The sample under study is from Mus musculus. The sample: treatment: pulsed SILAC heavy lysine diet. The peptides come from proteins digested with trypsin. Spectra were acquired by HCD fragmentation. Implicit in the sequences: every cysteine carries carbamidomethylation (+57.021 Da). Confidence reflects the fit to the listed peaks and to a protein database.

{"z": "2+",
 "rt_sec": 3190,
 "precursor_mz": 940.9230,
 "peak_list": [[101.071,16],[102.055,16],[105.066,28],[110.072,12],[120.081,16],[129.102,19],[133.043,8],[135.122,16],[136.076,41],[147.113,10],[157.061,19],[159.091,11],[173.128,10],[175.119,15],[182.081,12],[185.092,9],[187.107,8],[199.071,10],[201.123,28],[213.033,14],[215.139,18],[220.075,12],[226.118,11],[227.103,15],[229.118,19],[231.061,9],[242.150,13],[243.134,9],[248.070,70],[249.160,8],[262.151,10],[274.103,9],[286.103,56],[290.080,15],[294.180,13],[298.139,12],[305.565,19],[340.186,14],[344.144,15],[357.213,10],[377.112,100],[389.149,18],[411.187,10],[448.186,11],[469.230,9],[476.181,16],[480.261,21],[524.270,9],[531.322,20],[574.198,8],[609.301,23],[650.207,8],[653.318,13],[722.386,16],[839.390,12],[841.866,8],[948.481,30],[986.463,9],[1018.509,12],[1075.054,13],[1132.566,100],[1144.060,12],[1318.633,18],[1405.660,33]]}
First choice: SCEVSGEPSPEIEWFK (confidence 99%)
Modifications: only the fixed ones; Molecular formula: C83H121N19O29S; Monoisotopic mass: 1879.8298 Da; Error: +0.9 ppm; Matched intensity: 62%; Cleavages seen: 11 of 15; Protein's organism: Mus musculus; Residues whose order the peaks leave open: S1-C2, G6-E7, P8-S9, P10-E11
Identified fragments: 102.055: imm E, 120.081: imm F, 129.102: y1-H2O, 133.043: imm C(cam), 147.113: y1, 159.091: imm W, 185.092: internal PS, 187.107: internal VS, 201.123: internal EV-CO, 215.139: internal EI-CO, 220.075: a2, 227.103: internal EP, 229.118: internal EV, 243.134: internal EI, 248.070: b2, 274.103: internal SGE, 290.080: internal CE, 294.180: y2, 340.186: internal PEI, 377.112: b3, 389.149: internal CEV, 411.187: internal EPSP, 448.186: a4, 469.230: internal PEIE, 476.181: b4, 480.261: y3, 524.270: internal PSPEI, 609.301: y4, 653.318: internal PSPEIE, 722.386: y5, 948.481: y7, 1132.566: y9, 1318.633: y11, 1405.660: y12